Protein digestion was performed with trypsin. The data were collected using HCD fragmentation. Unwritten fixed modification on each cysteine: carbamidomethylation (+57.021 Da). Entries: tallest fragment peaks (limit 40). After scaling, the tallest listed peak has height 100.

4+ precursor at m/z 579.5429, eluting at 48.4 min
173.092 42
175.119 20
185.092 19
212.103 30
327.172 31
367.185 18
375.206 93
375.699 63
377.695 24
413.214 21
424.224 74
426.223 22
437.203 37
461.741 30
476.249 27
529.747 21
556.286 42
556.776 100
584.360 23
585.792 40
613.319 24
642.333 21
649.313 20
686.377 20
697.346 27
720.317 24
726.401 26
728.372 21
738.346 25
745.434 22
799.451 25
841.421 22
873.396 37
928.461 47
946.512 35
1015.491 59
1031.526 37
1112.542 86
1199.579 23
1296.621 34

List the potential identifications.
1) ATGNDLRPPPPSPSSDLTHPMK, probability 99%

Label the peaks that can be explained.
556.776 -> y10++, 375.206 -> y3, 1112.542 -> y10, 1015.491 -> y9, 928.461 -> y8, 173.092 -> b2, 1296.621 -> y12, 212.103 -> b3-H2O, 461.741 -> b9++, 697.346 -> y13++, 476.249 -> int(PPPPS), 726.401 -> y6, 613.319 -> y5, 1199.579 -> y11, 841.421 -> y7, 642.333 -> b13-NH3++, 413.214 -> b8++, 728.372 -> b7, 185.092 -> int(PS)

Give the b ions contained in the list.
b2, b7, b8 and b9.

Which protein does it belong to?
Ubiquitin carboxyl-terminal hydrolase 36 (USP36, Q9P275), residues 702 to 723.

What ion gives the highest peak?
mz=556.776; ion=y10++; description=the last 10 residues (PSSDLTHPMK), charge 2+

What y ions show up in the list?
y3, y5, y6, y7, y8, y9, y10, y11, y12 and y13.